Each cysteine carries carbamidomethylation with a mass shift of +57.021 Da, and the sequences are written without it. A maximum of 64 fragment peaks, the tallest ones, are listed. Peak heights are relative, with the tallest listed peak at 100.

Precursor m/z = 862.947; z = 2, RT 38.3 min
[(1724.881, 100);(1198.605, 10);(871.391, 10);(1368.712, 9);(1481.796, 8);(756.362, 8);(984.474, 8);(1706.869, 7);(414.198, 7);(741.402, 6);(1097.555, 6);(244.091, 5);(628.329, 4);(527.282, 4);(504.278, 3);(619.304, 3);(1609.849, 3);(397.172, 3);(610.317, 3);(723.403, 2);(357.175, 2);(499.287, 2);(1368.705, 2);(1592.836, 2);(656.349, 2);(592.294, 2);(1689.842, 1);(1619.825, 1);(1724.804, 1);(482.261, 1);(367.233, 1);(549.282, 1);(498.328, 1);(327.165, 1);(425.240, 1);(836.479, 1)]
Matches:
1) DQLGLTLLDHDETVR (almost certain)
Share of listed intensity explained: 89%
Bond coverage: 11 of 14
From protein: 3-ketoacyl-CoA thiolase (CCNA_00075, A0A0H3C565)
Residues: 195-209
Fragment ions:
| m/z | ion |
|---|---|
| 244.091 | b2 |
| 357.175 | b3 |
| 397.172 | b4-17 |
| 414.198 | b4 |
| 499.287 | a5 |
| 504.278 | y4 |
| 527.282 | b5 |
| 549.282 | y9^2 |
| 610.317 | b6-18 |
| 619.304 | y5 |
| 628.329 | b6 |
| 656.349 | y11^2 |
| 723.403 | b7-18 |
| 756.362 | y6 |
| 836.479 | b8-18 |
| 871.391 | y7 |
| 984.474 | y8 |
| 1097.555 | y9 |
| 1198.605 | y10 |
| 1368.712 | y12 |
| 1481.796 | y13 |
| 1592.836 | y14-17 |
| 1609.849 | y14 |
| 1724.881 | parent |

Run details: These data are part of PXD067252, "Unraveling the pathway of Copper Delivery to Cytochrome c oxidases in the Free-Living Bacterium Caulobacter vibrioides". The sample comes from Caulobacter vibrioides NA1000. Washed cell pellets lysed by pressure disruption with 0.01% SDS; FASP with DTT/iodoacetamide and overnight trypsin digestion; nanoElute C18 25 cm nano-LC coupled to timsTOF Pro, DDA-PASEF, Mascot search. Experimental condition: strain: NA1000; material: whole cells. The digest was prepared with trypsin. Source instrument: timsTOF Pro.